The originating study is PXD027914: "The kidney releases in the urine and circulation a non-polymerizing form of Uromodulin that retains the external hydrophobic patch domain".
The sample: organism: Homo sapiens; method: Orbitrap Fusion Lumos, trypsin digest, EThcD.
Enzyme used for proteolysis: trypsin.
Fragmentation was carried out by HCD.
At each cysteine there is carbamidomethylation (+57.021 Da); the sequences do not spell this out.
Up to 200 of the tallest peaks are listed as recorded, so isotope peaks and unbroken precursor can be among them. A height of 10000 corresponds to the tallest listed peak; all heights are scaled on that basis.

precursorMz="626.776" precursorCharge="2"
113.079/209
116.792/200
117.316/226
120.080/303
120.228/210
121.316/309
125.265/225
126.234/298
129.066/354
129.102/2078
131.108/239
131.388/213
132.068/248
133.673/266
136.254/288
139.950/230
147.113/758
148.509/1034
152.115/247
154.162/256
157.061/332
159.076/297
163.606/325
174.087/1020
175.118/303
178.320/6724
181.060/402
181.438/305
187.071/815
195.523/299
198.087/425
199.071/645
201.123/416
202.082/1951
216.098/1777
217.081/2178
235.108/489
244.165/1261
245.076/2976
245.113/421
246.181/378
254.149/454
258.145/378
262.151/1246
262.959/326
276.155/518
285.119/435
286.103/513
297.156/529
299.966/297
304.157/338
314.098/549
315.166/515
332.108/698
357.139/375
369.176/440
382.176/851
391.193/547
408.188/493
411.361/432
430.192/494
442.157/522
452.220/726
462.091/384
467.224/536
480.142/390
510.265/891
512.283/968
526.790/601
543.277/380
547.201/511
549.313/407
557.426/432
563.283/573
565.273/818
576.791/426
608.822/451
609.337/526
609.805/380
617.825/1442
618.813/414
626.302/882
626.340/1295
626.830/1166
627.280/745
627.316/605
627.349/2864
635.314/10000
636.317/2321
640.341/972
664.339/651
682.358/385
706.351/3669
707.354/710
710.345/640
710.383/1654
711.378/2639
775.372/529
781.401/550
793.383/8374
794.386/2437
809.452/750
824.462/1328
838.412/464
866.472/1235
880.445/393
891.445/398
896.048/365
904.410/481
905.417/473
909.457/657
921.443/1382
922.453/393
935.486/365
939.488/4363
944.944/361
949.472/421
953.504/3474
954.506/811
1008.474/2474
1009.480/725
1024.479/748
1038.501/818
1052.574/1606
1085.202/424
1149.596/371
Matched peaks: y1+ +R (175.118); y2+ +S (262.151); y3+ +E (391.193); y5+ +PF (635.314); y6+ +A (706.351); y7+ +S (793.383); y8+ +Q (921.443); y9+ +S (1008.474); b2+ +DE (245.076); b3+ +S (332.108); b5+ +QS (547.201); y7-H2O+ (775.372); y8-NH3+ (904.410); y8-H2O++ (452.220); b3-H2O+ (314.098); b4-H2O+ (442.157); a2+ (217.081); imm. F (120.080); y5+ M+1 (636.317); y6+ M+1 (707.354); y7+ M+1 (794.386); y8-NH3+ M+1 (905.417); y8+ M+1 (922.453); y9+ M+1 (1009.480)
Candidate: DESQSAPFESR (confident, 99%)
Chemical formula: C51H77N15O22
Calculated mass: 1251.5368 Da
Share of listed intensity explained: 36%
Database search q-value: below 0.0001
Neutral mass: 1251.537 Da
Order not fixed by the main ion series: D1-E2, P7-F8
Looks chimeric with: NSLDLAQHVEK [z=2] - y1+ (147.113); b2+ (202.082); y2+ (276.155); b3+ (315.166); b4+ (430.192); y4+ (512.283); b5+ (543.277); y5+ (640.341); y6+ (711.378); y7+ (824.462); y8+ (939.488); y9+ (1052.574)